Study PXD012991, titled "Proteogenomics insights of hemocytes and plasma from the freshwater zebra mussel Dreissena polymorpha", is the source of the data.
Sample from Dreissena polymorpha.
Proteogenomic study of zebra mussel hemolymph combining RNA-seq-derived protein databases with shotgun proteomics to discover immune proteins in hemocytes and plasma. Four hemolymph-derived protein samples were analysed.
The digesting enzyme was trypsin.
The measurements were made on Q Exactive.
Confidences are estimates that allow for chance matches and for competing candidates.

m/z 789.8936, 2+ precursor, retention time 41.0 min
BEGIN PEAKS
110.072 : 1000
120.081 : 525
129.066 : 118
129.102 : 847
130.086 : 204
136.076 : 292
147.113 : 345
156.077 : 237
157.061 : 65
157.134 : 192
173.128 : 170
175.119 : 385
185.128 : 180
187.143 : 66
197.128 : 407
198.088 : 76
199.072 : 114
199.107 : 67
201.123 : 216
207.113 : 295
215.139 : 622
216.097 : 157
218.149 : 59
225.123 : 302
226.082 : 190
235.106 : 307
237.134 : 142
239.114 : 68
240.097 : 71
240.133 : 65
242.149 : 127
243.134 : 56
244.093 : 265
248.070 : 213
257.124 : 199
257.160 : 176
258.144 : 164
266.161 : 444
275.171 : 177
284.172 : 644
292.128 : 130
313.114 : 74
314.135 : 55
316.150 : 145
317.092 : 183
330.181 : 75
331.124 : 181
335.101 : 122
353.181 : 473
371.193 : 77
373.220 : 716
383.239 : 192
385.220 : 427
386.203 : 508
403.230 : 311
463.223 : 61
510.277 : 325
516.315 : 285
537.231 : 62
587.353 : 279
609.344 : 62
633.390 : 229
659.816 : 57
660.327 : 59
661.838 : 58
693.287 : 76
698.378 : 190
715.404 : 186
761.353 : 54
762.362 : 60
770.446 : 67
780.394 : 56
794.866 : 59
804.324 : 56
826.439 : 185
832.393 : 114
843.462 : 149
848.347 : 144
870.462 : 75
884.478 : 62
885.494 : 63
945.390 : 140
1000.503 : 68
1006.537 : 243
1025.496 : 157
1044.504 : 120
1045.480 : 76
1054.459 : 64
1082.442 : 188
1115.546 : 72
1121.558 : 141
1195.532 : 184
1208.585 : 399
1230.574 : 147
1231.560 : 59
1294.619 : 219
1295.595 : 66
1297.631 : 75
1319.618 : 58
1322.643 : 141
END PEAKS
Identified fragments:
147.113,y1
275.171,y2
403.230,y3
516.315,y4
587.353,y5
715.404,y6
843.462,y7
1006.537,y8
1121.558,y9
1208.585,y10
243.134,b2
371.193,b3
129.102,y1-18
130.086,y1-17
257.160,y2-18
258.144,y2-17
385.220,y3-18
386.203,y3-17
698.378,y6-17
826.439,y7-17
1319.618,y11-17
659.816,y11-18^2+
660.327,y11-17^2+
225.123,b2-18
353.181,b3-18
215.139,a2
313.114,int(QSD-18)
331.124,int(QSD)
136.076,imm Y
Call: ELQSDYQQAIQQK
Confidence: confident, 99%
Chemical formula: C67H107N19O25
Monoisotopic mass: 1577.7686 Da
Intensity explained: 38%
Organism: Dreissena polymorpha